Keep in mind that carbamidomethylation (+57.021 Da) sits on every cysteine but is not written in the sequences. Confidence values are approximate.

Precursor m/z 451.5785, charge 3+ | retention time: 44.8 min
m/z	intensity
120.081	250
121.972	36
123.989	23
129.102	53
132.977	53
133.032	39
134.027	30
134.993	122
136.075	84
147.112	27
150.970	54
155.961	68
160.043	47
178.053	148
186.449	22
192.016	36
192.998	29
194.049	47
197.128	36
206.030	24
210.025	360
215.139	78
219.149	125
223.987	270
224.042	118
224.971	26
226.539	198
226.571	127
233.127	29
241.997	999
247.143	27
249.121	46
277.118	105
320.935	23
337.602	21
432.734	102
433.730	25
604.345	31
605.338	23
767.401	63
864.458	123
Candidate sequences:
* VFELPYNTNKK (prob. 0.85)
PTMs: none
Formula: C63H97N15O18
Precursor mass error: +0.1 ppm
Bonds covered: 5 of 10
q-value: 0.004
From protein: Peptidase S8 (CBS1_04240, A0ABX5QRB4)
Protein's organism: Fervidobacterium changbaicum
Neutral mass: 1351.714 Da
Stretches of unproven order: V1-F2, E3-L4, N7-K10
Labelled peaks:
120.081	250	immonium F
121.972	36	unassigned
123.989	23	unassigned
129.102	53	y1-H2O
132.977	53	unassigned
133.032	39	unassigned
134.027	30	unassigned
134.993	122	unassigned
136.075	84	immonium Y
147.112	27	y1
150.970	54	unassigned
155.961	68	unassigned
160.043	47	unassigned
178.053	148	unassigned
186.449	22	unassigned
192.016	36	unassigned
192.998	29	unassigned
194.049	47	unassigned
197.128	36	unassigned
206.030	24	unassigned
210.025	360	unassigned
215.139	78	unassigned
219.149	125	a2
223.987	270	unassigned
224.042	118	unassigned
224.971	26	unassigned
226.539	198	unassigned
226.571	127	unassigned
233.127	29	unassigned
241.997	999	unassigned
247.143	27	b2
249.121	46	unassigned
277.118	105	unassigned
320.935	23	unassigned
337.602	21	unassigned
432.734	102	y7^2
433.730	25	unassigned
604.345	31	y5
605.338	23	unassigned
767.401	63	y6
864.458	123	y7

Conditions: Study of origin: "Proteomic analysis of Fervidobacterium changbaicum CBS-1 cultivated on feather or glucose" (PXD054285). organism=Fervidobacterium changbaicum. Comparative shotgun proteomics of the thermophilic bacterium Fervidobacterium changbaicum CBS-1 grown anaerobically on chicken feather or glucose as sole carbon source. Cellular proteome and exoproteome were analysed to find enzymes involved in feather keratin degradation. The sample: strain: CBS-1; genome: CP026721. Proteins were cut into peptides with trypsin. Instrument of acquisition: Orbitrap Exploris 480.